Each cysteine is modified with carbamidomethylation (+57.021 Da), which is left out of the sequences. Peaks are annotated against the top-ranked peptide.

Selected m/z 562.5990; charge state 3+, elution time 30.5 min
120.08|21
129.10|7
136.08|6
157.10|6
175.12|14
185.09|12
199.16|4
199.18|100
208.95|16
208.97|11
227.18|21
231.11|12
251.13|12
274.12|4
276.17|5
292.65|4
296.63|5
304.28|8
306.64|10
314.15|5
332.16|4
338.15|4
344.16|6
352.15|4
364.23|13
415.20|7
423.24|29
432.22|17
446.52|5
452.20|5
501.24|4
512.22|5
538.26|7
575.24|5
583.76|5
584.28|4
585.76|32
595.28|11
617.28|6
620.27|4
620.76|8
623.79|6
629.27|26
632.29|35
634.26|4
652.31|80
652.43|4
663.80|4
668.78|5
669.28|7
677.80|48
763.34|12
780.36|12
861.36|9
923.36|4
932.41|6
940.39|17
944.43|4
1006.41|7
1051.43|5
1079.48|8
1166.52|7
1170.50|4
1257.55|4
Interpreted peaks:
120.08 → imm. F
175.12 → y1
199.18 → a2
227.18 → b2
276.17 → y2
423.24 → y3
538.26 → y4
595.28 → y5
652.31 → y6
763.34 → y7-NH3
780.36 → y7
923.36 → y8-NH3
940.39 → y8
1170.50 → y10-CH4SO
Ranking:
  IIPQFM[Oxidation]CQGGDFTR - almost certain, 98%
Mods: oxidation on M6
Molecular formula: C73H112N20O22S2
Matched intensity: 43%
Backbone bonds with an ion: 9 of 13
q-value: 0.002
From protein: peptidylprolyl isomerase (TGGT1_205700, A0A125YTE9)
Residues: 239-252
Neutral mass: 1684.775 Da

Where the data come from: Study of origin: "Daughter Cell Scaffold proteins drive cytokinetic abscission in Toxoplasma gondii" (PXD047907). The sample derives from Toxoplasma gondii GT1. Enzyme: trypsin. The peptides were measured on Q Exactive.